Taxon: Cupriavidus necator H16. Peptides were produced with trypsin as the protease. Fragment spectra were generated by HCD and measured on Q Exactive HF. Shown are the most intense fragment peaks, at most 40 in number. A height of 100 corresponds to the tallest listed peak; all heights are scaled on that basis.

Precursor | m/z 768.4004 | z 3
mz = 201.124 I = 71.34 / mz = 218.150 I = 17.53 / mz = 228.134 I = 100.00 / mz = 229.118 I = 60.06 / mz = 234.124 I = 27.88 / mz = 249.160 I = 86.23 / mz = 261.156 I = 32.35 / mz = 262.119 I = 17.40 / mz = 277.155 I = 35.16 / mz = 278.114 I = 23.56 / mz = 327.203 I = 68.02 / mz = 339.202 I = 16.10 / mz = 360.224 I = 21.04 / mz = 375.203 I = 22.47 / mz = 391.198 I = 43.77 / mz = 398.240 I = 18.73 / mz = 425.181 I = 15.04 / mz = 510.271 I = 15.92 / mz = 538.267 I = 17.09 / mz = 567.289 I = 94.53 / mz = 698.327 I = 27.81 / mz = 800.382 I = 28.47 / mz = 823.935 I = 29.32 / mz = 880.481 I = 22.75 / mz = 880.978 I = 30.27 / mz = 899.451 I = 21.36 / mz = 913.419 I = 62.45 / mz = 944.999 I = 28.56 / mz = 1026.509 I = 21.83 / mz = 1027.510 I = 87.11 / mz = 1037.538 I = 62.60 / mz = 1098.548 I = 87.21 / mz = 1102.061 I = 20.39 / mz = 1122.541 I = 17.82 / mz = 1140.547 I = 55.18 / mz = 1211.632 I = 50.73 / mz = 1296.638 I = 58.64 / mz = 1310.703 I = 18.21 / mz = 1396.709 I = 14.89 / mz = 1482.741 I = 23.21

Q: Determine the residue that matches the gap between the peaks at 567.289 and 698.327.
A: The difference is 131.038, which corresponds to methionine (M), residue mass 131.040.

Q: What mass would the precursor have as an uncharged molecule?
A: From (m/z − 1.00728) × 3 we get 2302.179 Da.

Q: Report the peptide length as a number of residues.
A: The peptide is 21 residues long.

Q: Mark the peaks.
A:
int NL 228.134
y(5) 567.289
a(2) 249.160
y(2)-NH3 201.124
int VNL 327.203
y(8) 913.419
y(12) 1296.638
y(10) 1140.547
b(3) 391.198
b(2) 277.155
int NF-CO 234.124
y(6) 698.327
int YN 278.114
y(14) 1482.741
int NFL 375.203
y(9) 1026.509
y(10)-H2O 1122.541
y(2) 218.150
int NF 262.119
b(4) 538.267
a(4) 510.271
int YNF 425.181

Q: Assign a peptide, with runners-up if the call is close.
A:
1. LYNFLGLSVGVNLSQMPHDAK, probability 0.99